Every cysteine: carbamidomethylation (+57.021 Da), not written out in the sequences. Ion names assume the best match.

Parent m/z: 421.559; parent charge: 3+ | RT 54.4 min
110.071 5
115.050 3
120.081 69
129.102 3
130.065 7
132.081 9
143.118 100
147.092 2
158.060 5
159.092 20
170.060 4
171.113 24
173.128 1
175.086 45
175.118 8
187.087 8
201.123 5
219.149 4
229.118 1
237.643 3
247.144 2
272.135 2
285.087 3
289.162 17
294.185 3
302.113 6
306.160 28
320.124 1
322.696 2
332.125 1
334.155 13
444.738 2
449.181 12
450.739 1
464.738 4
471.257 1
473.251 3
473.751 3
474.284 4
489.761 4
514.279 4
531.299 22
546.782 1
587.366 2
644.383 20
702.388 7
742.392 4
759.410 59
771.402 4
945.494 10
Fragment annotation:
- y1+ +R, 175.118
- y2+ +N, 289.162
- y3+ +K(+114.04), 531.299
- y4+ +I, 644.383
- y4++, 322.696
- y5+ +D, 759.410
- y6+ +W, 945.494
- y6++, 473.251
- y7++ +F, 546.782
- b2+ +AV, 171.113
- y2-NH3+, 272.135
- y6-NH3++, 464.738
- a2+, 143.118
- int DI-CO, 201.123
- int VF-CO, 219.149
- int DI, 229.118
- int VF, 247.144
- int WD, 302.113
- int FW-CO, 306.160
- int FW, 334.155
- int FWD, 449.181
- int DIK(+114.04), 471.257
- immonium F, 120.081
- immonium W, 159.092
- y6++ isotope, 473.751
Likeliest peptide: AVFWDIK(+114.04)NR
Estimated probability: 0.99
Modified residues: a diglycine remnant of ubiquitin on K7
Calculated monoisotopic mass: 1261.6568 Da
Backbone bonds with an ion: 7 of 8
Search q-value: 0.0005
Protein's organism: Mus musculus
Measured neutral mass: 1261.655 Da
Residues the ladder does not order: A1-V2

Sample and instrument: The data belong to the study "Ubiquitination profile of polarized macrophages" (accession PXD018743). The sample derives from Mus musculus. Sample conditions: material: macrophages; treatment: vehicle (PBS); extract: K-ε-GG ubiquitin remnant peptide enrichment. The protein sample was treated with trypsin for digestion. MS/MS on Q Exactive, fragmentation by HCD.